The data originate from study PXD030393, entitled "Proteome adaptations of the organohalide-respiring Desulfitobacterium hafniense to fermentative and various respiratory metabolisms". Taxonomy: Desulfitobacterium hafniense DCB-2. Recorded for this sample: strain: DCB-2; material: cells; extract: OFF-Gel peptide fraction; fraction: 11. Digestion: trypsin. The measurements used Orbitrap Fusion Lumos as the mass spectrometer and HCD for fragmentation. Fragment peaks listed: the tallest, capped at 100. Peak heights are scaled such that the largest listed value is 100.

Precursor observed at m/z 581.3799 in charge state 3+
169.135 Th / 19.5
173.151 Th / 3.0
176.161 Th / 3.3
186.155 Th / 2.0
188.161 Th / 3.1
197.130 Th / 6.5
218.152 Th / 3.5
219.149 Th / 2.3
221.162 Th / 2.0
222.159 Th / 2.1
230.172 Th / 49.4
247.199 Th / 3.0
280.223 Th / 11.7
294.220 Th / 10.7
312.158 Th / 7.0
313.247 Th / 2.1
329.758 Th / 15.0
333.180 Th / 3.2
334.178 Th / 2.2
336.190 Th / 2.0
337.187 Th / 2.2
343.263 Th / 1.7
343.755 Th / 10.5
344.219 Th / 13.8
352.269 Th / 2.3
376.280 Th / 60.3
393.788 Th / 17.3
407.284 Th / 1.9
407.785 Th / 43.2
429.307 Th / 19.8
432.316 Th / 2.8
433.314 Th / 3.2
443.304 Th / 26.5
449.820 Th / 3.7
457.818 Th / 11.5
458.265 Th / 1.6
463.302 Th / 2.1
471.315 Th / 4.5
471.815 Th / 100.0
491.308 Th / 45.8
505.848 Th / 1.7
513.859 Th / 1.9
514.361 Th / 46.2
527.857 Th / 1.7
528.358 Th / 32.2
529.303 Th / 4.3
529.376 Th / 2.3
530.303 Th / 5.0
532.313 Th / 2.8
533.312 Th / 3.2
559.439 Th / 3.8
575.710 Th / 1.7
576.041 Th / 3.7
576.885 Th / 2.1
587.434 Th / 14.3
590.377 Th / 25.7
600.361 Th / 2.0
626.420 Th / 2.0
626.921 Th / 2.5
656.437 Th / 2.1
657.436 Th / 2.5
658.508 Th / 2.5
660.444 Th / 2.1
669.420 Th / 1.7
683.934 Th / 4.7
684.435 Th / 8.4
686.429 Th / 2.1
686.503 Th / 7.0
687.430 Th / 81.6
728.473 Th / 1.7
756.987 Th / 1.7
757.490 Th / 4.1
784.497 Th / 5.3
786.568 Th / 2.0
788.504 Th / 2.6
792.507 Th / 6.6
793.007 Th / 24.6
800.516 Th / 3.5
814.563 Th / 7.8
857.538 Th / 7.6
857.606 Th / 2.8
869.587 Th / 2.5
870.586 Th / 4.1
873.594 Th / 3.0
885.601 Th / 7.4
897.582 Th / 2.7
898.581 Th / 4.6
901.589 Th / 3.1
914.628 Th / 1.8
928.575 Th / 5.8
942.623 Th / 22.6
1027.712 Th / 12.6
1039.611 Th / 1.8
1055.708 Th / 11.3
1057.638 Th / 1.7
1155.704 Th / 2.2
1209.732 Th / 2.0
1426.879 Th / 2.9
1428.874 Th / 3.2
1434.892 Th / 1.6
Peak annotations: 376.280 -> y1 +K[TMT6plex], 491.308 -> y2 +D, 590.377 -> y3 +V, 687.430 -> y4 +P, 344.219 -> y4++, 800.516 -> y5 +L, 857.538 -> y6 +G, 928.575 -> y7 +A, 1155.704 -> y9 +VQ, 587.434 -> b1 +[TMT6plex]-K[TMT6plex], 294.220 -> b1++, 686.503 -> b2 +V, 343.755 -> b2++, 814.563 -> b3 +Q, 407.785 -> b3++, 885.601 -> b4 +A, 443.304 -> b4++, 942.623 -> b5 +G, 471.815 -> b5++, 1055.708 -> b6 +L, 528.358 -> b6++, 576.885 -> b7++ +P, 626.420 -> b8++ +V, 683.934 -> b9++ +D, 669.420 -> y4-H2O, 1039.611 -> y8-NH3, 463.302 -> b5-NH3++, 559.439 -> a1, 658.508 -> a2, 786.568 -> a3, 857.606 -> a4, 914.628 -> a5, 1027.712 -> a6, 575.710 -> parent-NH3+++, 169.135 -> internal-PV-CO, 197.130 -> internal-PV, 312.158 -> internal-PVD, 230.172 -> tag ion, 626.921 -> b8++ isotope
ID: [TMT6plex]-K[TMT6plex]VQAGLPVDK[TMT6plex] - 99%
Formula: C71[13C]12H143N16[15N]3O20; Error: +6.2 ppm; Intensity explained: 69%; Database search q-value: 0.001; Protein match: non-specific serine/threonine protein kinase (Dhaf_3844, B8FS72); Position in protein: 267-276; Organism: Desulfitobacterium hafniense; Residues whose order the peaks leave open: none